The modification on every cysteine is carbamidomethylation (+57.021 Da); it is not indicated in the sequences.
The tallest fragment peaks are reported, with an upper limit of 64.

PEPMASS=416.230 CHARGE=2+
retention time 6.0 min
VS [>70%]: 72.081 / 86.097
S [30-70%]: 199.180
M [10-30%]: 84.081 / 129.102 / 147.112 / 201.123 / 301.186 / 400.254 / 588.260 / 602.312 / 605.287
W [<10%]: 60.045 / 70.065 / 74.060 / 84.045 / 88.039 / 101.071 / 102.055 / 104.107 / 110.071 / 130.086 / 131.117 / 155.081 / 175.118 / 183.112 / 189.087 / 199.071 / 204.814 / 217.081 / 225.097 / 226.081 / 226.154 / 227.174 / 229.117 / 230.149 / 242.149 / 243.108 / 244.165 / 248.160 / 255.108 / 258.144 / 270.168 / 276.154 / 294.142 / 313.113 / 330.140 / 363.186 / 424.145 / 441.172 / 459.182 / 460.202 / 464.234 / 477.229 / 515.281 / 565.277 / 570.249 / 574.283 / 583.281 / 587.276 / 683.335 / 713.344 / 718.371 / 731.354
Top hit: LLQNSEK (confidence 99%)
Mods: none; Elemental formula: C35H62N10O13; Theoretical neutral mass: 830.4498 Da; Protein's organism: Mus musculus
Ion assignments: [(147.112, "y1"), (276.154, "y2"), (363.186, "y3"), (477.229, "y4"), (605.287, "y5"), (718.371, "y6"), (227.174, "b2"), (129.102, "y1-18"), (130.086, "y1-17"), (258.144, "y2-18"), (460.202, "y4-17"), (587.276, "y5-18"), (588.260, "y5-17"), (294.142, "y5-18^2+"), (199.180, "a2"), (189.087, "int(SE-28)"), (199.071, "int(SE-18)"), (217.081, "int(SE)"), (242.149, "int(LQ)"), (243.108, "int(QN)"), (330.140, "int(QNS)"), (459.182, "int(QNSE)"), (60.045, "S immonium"), (84.045, "E-18 immonium"), (84.081, "K-17 immonium"), (86.097, "L/I immonium"), (101.071, "Q immonium"), (102.055, "E immonium")]

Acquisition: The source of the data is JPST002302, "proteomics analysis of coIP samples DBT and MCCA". The sample originates from Mus musculus. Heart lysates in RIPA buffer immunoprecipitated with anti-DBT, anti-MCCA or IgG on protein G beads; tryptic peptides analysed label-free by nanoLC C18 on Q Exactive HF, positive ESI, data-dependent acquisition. Sample details: genotype: wild type; treatment: anti-MCCA antibody pull-down. Enzymatic digestion was performed using trypsin. For these spectra the fragmentation method was HCD.